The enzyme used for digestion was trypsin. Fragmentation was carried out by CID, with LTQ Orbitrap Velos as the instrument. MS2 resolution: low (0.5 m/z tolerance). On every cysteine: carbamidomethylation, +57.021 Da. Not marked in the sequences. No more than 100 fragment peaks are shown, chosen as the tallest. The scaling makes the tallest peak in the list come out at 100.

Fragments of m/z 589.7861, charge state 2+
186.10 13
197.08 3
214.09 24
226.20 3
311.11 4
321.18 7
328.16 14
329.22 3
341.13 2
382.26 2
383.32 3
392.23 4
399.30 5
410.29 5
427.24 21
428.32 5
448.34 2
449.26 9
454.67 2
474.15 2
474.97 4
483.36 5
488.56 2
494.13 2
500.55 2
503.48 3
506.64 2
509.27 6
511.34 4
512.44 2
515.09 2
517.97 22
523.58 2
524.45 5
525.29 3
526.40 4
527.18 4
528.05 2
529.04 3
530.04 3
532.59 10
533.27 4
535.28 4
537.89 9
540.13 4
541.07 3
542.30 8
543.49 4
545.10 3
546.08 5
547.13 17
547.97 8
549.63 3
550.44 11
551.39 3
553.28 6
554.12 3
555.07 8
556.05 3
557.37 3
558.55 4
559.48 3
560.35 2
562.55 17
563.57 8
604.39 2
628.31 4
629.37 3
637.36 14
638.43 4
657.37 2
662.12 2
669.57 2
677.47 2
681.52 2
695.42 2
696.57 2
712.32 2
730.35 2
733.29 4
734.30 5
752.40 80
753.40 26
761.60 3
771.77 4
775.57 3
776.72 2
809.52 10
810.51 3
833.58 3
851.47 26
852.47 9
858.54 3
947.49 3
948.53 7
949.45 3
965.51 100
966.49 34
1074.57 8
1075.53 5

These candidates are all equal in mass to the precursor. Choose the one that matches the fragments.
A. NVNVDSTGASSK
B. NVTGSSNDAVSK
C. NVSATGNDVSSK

Choice A, NVNVDSTGASSK. Matches among the b and y ions: 17 for A, 6 for B and 8 for C.

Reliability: 0.99
Marked peaks: {"y10": 965.51, "y8": 752.40, "y10 13C": 966.49, "y9": 851.47, "y8 13C": 753.40, "b2": 214.09, "b4": 427.24, "b3": 328.16, "y7": 637.36, "a2": 186.10, "y6": 550.44, "y9 13C": 852.47, "y5": 449.26, "b5": 542.30, "y3": 321.18, "a4": 399.30, "b4 13C": 428.32, "b4-NH3": 410.29, "y7 13C": 638.43, "y4": 392.23, "b3-NH3": 311.11, "b2-NH3": 197.08, "y6 13C": 551.39, "b9": 858.54, "y10-H2O": 947.49, "b6": 629.37, "b7": 730.35, "b7-H2O": 712.32}